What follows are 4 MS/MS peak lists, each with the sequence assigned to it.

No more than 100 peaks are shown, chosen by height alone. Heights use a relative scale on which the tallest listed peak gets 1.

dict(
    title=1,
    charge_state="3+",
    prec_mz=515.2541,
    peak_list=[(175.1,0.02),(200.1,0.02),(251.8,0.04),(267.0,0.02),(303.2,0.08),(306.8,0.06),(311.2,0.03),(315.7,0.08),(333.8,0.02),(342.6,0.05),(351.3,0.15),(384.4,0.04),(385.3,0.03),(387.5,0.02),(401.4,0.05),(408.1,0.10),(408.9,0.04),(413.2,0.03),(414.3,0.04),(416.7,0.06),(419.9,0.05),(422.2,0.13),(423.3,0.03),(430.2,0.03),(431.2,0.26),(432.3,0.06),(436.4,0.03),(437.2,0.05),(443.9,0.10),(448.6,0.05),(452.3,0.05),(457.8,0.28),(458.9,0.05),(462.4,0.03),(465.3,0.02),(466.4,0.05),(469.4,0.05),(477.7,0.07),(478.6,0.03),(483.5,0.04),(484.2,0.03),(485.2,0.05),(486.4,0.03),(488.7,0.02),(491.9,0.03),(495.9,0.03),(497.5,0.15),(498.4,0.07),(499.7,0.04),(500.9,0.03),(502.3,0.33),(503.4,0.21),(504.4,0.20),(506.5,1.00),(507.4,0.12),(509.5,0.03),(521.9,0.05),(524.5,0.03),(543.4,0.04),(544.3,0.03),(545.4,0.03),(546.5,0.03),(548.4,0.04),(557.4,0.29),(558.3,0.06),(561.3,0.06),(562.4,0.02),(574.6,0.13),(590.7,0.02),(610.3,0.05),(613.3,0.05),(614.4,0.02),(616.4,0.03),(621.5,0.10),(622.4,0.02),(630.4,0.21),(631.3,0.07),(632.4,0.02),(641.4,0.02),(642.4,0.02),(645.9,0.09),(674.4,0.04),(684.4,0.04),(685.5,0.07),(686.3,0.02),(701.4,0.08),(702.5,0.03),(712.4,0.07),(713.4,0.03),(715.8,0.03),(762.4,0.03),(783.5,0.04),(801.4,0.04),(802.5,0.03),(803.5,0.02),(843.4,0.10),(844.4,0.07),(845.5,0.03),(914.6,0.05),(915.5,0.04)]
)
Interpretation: LSTHMAAMAQAQQR [99%]
Labelled peaks:
y4	502.3
b11^2	557.4
b9^2	457.8
y3	431.2
y5	630.4
y6^2	351.3
b8^2	422.2
b8	843.4
y8-17^2	443.9
b12^2	621.5
y6	701.4
y2	303.2
b7	712.4
y5+i	631.3
y3+i	432.3
y6+i	702.5
b7+i	713.4
y1	175.1
b6	641.4

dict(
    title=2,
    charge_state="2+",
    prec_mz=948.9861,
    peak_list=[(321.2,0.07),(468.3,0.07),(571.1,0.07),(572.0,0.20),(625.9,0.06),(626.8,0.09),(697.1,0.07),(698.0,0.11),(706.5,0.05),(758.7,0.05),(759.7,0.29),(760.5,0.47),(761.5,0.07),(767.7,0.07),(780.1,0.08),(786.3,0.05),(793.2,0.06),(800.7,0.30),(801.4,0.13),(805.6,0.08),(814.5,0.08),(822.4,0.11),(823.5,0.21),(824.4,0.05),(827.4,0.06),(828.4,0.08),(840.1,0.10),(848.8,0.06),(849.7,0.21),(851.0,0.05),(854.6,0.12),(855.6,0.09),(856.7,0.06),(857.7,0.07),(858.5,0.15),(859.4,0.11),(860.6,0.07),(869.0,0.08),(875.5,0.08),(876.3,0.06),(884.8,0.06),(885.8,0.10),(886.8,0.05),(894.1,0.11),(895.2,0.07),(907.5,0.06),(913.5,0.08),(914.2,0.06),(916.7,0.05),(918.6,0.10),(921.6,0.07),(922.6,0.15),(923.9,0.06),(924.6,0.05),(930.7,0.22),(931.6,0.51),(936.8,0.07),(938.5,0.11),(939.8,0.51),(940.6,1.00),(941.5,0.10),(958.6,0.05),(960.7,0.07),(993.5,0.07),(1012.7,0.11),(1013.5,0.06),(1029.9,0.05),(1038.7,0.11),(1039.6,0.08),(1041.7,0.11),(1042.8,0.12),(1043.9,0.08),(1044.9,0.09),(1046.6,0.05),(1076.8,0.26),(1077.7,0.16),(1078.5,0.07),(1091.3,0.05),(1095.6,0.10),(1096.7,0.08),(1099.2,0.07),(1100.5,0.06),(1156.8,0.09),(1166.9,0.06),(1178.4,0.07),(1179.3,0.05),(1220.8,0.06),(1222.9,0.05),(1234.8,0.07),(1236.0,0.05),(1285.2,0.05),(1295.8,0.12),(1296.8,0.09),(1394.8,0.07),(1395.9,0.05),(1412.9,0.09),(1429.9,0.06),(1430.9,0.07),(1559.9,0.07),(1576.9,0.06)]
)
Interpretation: QASSEVSLRPTSSVFSSK [99%]
Labelled peaks:
precursor-18^2	939.8
y16^2	849.7
y12	1295.8
y13^2	698.0
y10	1095.6
y12+i	1296.8
b11	1156.8
y10+i	1096.7
y9-18	921.6
b15-17	1559.9
y3	321.2
y4	468.3
y13	1394.8
b15	1576.9
b14	1429.9
y13+i	1395.9
b9	958.6

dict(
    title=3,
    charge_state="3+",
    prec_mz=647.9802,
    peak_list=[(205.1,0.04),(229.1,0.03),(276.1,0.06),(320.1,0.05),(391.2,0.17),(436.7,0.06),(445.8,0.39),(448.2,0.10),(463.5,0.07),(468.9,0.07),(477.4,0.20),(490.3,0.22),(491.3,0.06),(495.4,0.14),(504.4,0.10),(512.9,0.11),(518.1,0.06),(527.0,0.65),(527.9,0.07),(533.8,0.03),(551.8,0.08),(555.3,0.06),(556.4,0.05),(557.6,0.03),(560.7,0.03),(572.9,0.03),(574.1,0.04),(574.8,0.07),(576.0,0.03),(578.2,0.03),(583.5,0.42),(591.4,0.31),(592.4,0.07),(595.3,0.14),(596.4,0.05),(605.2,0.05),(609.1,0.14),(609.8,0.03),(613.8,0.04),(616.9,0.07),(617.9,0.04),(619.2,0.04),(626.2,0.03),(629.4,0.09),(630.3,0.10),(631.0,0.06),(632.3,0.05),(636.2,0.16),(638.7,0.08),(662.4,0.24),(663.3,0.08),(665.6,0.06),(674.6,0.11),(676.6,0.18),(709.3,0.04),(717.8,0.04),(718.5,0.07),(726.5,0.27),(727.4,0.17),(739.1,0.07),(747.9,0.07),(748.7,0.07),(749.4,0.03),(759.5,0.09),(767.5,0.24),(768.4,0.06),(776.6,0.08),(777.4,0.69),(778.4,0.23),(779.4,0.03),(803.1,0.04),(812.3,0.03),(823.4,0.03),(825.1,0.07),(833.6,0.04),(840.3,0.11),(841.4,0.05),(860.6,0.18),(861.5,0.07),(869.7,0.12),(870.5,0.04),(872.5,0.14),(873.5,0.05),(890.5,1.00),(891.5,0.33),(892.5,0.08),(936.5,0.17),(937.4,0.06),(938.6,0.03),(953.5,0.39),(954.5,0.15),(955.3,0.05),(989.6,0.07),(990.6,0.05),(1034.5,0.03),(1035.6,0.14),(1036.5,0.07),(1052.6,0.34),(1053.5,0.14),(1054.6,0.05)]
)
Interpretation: GFDQFMNLVLDATVDEK [99%]
Labelled peaks:
y8	890.5
y7	777.4
b9^2	527.0
b10^2	583.5
y8^2	445.8
b8	953.5
b9	1052.6
y8+i	891.5
y5	591.4
b14-18^2	767.5
y6	662.4
y7+i	778.4
y4	490.3
b8^2	477.4
b12^2	676.6
y15-18^2	860.6
b8-17	936.5
y3	391.2
b8+i	954.5
b5	595.3
b9+i	1053.5
y8-18	872.5
y11^2	609.1
y9^2	495.4
y15^2	869.7
b7	840.3
y12^2	674.6
b4	448.2
b14^2	776.6
y6+i	663.3
y10^2	551.8
y5+i	592.4
y9	989.6
y4+i	491.3
y2	276.1
b8-17+i	937.4
b5+i	596.4
y9+i	990.6
b3	320.1
b7+i	841.4
y8-18+i	873.5
b6-17	709.3
b2	205.1
b5-17	578.2
b9-18	1034.5
b7-17	823.4

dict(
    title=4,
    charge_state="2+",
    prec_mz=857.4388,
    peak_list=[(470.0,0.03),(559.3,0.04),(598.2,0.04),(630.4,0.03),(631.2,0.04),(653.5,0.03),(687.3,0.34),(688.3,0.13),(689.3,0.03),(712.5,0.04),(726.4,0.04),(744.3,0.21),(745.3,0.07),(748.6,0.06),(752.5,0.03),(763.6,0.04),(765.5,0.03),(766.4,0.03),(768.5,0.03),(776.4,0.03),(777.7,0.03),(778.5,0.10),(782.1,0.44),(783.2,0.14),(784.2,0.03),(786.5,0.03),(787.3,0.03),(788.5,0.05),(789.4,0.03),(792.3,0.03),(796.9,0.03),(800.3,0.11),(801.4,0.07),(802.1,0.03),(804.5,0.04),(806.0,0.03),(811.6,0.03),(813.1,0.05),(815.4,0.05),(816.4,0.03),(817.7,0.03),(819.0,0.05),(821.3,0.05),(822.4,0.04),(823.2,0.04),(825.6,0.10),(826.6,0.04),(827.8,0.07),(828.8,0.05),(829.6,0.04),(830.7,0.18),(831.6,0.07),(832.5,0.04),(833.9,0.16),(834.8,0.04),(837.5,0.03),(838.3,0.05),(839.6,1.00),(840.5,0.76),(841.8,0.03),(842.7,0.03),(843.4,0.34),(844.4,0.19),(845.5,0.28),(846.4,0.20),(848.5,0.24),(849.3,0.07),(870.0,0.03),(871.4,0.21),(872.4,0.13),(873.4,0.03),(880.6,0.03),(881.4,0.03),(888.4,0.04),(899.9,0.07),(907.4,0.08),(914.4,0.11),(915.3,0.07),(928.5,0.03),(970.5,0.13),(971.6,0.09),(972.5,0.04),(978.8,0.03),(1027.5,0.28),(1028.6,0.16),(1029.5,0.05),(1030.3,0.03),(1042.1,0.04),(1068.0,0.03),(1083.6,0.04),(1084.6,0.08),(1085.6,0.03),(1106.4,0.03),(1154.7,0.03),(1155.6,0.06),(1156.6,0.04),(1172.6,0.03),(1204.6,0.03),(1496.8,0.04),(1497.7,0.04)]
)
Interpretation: SDEVEALVALGAGNVAQA [99%]
Labelled peaks:
b8	843.4
y8	687.3
b10	1027.5
precursor-18^2	848.5
b7	744.3
y10	871.4
b8+i	844.4
b10+i	1028.6
y10+i	872.4
y11	970.5
y8+i	688.3
b9	914.4
y9	800.3
y11+i	971.6
b11	1084.6
b9+i	915.3
b7+i	745.3
y9+i	801.4
b12	1155.6
a8	815.4
y12	1083.6
b12+i	1156.6
b6	631.2
b16	1496.8
y6	559.3
b7-18	726.4
b16+i	1497.7
y13	1154.7
y7	630.4
b11+i	1085.6

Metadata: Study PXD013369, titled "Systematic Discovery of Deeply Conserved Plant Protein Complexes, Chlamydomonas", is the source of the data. Derived from Chlamydomonas reinhardtii. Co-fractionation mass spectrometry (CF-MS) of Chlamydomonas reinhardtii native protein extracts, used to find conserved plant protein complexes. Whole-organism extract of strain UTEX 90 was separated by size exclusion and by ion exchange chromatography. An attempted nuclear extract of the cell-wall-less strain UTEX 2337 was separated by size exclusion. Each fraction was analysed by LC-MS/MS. Enzyme used for proteolysis: trypsin. MS2 resolution: low (0.5 m/z tolerance).